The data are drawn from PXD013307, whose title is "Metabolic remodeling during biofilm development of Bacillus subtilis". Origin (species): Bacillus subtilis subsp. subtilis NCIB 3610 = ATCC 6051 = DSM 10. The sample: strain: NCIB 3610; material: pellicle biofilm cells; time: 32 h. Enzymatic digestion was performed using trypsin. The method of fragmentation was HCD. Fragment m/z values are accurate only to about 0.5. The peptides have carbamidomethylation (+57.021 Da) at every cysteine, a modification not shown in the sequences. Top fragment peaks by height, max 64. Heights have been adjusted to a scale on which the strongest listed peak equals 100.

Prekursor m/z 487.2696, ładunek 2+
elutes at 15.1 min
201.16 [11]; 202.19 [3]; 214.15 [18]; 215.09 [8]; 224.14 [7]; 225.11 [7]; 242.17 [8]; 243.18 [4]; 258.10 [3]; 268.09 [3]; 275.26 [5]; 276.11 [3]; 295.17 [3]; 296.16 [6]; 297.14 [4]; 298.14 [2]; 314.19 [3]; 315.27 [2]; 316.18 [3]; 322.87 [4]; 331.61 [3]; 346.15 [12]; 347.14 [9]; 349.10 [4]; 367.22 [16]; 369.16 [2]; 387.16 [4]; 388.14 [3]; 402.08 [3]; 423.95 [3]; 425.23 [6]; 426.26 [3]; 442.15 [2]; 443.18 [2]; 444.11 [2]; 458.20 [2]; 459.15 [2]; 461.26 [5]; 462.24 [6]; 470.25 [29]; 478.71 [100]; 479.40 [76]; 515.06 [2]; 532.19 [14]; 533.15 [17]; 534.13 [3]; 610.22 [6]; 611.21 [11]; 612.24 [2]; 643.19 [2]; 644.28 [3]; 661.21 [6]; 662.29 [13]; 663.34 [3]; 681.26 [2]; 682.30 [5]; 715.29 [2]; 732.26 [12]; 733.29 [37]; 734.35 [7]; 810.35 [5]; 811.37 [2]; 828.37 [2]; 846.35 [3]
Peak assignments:
- 275.26: y(2) +KK
- 346.15: y(3) +A
- 461.26: y(4) +D
- 532.19: y(5) +A
- 661.21: y(6) +E
- 732.26: y(7) +A
- 242.17: b(2) +QL
- 442.15: b(4) +AE
- 444.11: y(4)-NH3
- 644.28: y(6)-NH3
- 715.29: y(7)-NH3
- 828.37: y(8)-NH3
- 224.14: b(2)-H2O
- 225.11: b(2)-NH3
- 295.17: b(3)-H2O
- 296.16: b(3)-NH3
- 610.22: b(6)-H2O
- 611.21: b(6)-NH3
- 681.26: b(7)-H2O
- 682.30: b(7)-NH3
- 810.35: b(8)-NH3
- 214.15: a(2)
- 478.71: p-H2O++
- 612.24: b(6)-NH3 isotope
- 811.37: b(8)-NH3 isotope
Suggested sequence: QLAEADAKK (prob. 0.99)
Monoisotopic mass: 972.5240 Da | Precursor mass error: +0.7 ppm | Intensity explained: 44% | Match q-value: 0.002 | Species: Bacillus subtilis